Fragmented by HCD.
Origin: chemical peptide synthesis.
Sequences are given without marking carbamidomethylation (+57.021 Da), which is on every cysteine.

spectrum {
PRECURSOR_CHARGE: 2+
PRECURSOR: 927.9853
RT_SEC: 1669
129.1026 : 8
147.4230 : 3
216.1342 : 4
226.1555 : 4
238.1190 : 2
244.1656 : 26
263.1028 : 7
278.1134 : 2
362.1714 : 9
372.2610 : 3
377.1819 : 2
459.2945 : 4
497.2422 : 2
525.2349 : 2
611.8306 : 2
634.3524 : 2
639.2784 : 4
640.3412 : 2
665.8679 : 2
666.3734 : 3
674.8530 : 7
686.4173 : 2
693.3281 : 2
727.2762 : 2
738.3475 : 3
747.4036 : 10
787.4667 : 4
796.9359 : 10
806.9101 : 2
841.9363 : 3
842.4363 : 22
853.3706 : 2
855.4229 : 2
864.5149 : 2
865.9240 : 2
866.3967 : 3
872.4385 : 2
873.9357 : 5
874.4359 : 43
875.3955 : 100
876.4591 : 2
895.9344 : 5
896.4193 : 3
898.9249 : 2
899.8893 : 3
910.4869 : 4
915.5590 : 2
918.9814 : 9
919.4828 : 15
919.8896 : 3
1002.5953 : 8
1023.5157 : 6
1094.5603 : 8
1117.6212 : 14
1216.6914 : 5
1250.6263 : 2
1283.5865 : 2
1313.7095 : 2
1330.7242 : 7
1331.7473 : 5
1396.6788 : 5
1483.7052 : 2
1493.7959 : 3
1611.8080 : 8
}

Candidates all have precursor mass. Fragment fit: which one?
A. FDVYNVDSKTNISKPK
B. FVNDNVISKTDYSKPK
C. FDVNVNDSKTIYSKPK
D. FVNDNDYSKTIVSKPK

A, sequence FDVYNVDSKTNISKPK.

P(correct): 0.99
Ion assignments: y1-H2O (129.1026), y2-H2O (226.1555), y2 (244.1656), b2 (263.1028), b3 (362.1714), y3 (372.2610), VYN internal (377.1819), y4 (459.2945), a4 (497.2422), b4 (525.2349), b5 (639.2784), y12^2+ (665.8679), y12^2+ 13C (666.3734), y6 (686.4173), b6 (738.3475), y13^2+ (747.4036), y7 (787.4667), y14^2+ (796.9359), b7 (853.3706), y8 (915.5590), p-H2O^2+ (918.9814), p-H2O^2+ 13C (919.4828), y9 (1002.5953), y10 (1117.6212), y11 (1216.6914), b11 (1283.5865), y12-NH3 (1313.7095), y12 (1330.7242), b12 (1396.6788), b13 (1483.7052), y13 (1493.7959), b14 (1611.8080)